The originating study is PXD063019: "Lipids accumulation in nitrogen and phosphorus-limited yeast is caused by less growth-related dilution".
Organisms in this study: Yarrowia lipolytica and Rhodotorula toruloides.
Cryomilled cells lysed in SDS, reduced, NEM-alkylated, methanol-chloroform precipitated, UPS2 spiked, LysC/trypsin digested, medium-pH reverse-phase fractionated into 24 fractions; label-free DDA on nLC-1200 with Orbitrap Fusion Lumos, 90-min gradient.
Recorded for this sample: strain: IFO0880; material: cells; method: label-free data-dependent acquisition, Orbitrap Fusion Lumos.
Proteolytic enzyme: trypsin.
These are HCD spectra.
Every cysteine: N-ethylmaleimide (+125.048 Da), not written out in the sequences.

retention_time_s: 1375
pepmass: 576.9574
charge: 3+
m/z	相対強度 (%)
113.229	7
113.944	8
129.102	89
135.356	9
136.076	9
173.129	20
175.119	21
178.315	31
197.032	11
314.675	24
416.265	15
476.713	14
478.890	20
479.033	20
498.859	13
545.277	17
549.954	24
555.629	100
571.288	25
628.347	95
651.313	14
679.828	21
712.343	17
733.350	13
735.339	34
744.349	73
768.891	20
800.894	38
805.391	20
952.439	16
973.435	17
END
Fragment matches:
175.119,y1+
416.265,y4+
628.347,y6+
314.675,y6++
545.277,y10++
651.313,y12++
679.828,y13++
744.349,y14++
800.894,y15++
973.435,b9+
735.339,y14-H2O++
768.891,y15-CH4SO++
733.350,b14-H2O++
555.629,parent-CH4SO+++
571.288,parent-NH3+++
Peptide candidates:
1. KIEGPDEGM[+15.9949]KPDAVAR	0.99
Monoisotopic mass: 1727.8512 Da | Precursor mass error: -0.5 ppm | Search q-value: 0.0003 | Observed mass: 1727.850 Da